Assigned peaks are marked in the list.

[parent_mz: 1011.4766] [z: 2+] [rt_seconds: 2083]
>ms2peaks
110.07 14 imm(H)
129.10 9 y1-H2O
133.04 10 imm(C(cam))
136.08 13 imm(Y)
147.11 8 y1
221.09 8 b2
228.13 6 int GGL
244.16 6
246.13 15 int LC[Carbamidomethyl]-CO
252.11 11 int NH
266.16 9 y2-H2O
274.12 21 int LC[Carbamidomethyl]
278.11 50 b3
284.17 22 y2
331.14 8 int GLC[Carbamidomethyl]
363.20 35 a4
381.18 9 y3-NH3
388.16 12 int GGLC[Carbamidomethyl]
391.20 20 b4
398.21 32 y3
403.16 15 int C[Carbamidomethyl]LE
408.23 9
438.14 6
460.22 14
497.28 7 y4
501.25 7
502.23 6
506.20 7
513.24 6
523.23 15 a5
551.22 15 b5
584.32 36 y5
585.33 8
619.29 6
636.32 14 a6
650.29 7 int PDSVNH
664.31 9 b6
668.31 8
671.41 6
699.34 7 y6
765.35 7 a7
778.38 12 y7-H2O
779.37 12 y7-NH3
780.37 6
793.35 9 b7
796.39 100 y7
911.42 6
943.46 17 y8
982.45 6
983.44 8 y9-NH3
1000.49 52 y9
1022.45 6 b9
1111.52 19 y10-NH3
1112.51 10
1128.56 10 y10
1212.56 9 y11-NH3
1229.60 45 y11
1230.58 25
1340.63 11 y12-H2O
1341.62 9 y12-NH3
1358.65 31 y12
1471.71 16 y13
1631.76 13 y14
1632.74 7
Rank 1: YGGLC[Carbamidomethyl]LETQGFPDSVNHK
Conf.: high
PTMs: carbamidomethylation on C5; Monoisotopic mass: 2020.9313 Da; Error: +3.6 ppm; Backbone bonds with an ion: 16 of 17; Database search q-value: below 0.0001; Residues whose order the peaks leave open: Y1-G2

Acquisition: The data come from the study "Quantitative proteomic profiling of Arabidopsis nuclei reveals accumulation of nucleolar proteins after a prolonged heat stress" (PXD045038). This one is from Arabidopsis thaliana. The sample: strain: Col-0; material: seedling nuclei; time: 15-day-old seedlings; medium: MS medium with 1% sucrose; extract: nuclear protein extract. Enzymatic digestion was performed using trypsin. Data acquired on Q Exactive Plus.